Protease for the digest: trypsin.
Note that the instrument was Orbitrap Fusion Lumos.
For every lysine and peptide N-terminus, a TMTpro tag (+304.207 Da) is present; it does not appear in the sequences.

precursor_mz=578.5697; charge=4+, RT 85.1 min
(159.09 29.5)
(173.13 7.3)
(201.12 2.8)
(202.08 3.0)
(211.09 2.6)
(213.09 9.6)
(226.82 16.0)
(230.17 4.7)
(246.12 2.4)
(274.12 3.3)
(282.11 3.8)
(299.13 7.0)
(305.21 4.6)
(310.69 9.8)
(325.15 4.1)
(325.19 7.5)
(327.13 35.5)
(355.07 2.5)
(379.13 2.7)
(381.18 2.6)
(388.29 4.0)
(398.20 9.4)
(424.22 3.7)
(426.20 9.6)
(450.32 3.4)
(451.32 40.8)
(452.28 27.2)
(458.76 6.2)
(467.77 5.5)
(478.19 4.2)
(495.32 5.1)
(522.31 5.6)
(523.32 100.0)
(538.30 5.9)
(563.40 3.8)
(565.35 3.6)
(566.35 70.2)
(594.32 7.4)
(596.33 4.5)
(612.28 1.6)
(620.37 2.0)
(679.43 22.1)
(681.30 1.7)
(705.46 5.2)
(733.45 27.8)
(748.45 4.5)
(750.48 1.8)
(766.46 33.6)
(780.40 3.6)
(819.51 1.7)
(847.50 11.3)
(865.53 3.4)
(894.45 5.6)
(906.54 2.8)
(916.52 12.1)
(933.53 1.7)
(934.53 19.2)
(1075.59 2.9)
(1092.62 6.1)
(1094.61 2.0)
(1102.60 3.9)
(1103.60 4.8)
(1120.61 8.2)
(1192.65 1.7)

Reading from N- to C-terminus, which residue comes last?
Lysine (K)

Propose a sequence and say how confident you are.
FAPLNSWPDNVSLDK 0.99

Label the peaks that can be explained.
451.32 y(1), 566.35 y(2), 679.43 y(3), 766.46 y(4), 865.53 y(5), 1094.61 y(7), 596.33 y(8)++, 452.28 b(1), 523.32 b(2), 620.37 b(3), 733.45 b(4), 847.50 b(5), 934.53 b(6), 1120.61 b(7), 748.45 y(4)-H2O, 916.52 b(6)-H2O, 1102.60 b(7)-H2O, 495.32 a(2), 705.46 a(4), 906.54 a(6), 1092.62 a(7), 173.13 SL-CO internal, 201.12 SL internal, 202.08 NS internal, 213.09 PD internal, 246.12 SW-CO internal, 274.12 SW internal, 325.19 PLN internal, 327.13 PDN internal, 426.20 PDNV internal, 159.09 immonium W, 305.21 tag ion, 1103.60 b(7)-H2O M+1

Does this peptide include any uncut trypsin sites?
Zero missed sites.

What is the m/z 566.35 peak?
m/z 566.35 represents y(2), namely the last 2 residues (DK), charge 1+.

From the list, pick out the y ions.
y1, y2, y3, y4, y5, y7 and y8.